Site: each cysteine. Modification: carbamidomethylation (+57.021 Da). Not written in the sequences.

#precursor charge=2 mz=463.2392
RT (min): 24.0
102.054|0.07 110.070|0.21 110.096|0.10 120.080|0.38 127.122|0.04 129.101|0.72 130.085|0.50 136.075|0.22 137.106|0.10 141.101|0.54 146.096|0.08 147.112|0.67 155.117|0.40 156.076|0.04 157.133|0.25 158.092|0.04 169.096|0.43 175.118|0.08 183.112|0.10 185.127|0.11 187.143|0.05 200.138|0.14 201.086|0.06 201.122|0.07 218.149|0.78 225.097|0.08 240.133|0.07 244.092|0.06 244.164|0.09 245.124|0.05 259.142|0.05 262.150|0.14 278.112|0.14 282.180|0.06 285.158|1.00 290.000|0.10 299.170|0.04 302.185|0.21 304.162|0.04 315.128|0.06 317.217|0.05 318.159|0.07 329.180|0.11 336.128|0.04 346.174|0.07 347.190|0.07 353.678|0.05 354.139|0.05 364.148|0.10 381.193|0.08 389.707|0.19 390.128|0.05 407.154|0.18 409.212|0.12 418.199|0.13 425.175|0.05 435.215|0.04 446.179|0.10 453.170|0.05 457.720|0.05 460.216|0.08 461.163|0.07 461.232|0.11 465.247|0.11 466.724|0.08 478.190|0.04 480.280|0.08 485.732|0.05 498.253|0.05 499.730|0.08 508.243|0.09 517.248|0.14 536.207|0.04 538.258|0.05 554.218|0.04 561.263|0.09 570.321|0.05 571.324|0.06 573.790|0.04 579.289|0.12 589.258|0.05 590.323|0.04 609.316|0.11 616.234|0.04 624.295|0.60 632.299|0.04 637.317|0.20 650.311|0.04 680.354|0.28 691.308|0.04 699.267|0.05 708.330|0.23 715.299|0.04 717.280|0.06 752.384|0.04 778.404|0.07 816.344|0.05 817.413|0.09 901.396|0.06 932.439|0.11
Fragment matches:
147.112: y1+
218.149: y2+
347.190: y3+
461.232: y4+
624.295: y5+
752.384: y6+
302.185: b2+
465.247: b3+
579.289: b4+
708.330: b5+
129.101: y1-H2O+
130.085: y1-NH3+
200.138: y2-H2O+
201.122: y2-NH3+
329.180: y3-H2O+
285.158: b2-NH3+
691.308: b5-NH3+
146.096: a1+
315.128: int(NEA)
407.154: int(YNE)
478.190: int(YNEA)
102.054: imm E
120.080: imm F
136.075: imm Y
Sequence: [Delta:H(2)C(2)]-FKYNEAK
Confidence: fairly confident
Calculated monoisotopic mass: 924.4705 Da; Error: -7.2 ppm; Matched intensity: 48%; Bond coverage: 6 of 6; Source protein: Aminopeptidase N-like protein peptidase family M1 (Fjoh_3437, A5FEB2); Residues: 731-737; Stretches of unproven order: none

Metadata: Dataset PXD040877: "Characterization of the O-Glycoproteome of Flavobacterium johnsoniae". Organism: Flavobacterium johnsoniae UW101. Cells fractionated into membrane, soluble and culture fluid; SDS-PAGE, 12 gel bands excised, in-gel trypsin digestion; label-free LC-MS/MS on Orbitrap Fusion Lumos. Conditions of this sample: strain: UW101; material: soluble fraction; extract: SDS-PAGE gel bands, trypsin digest. For digestion, trypsin was used. Analysis was carried out on Orbitrap Fusion Lumos.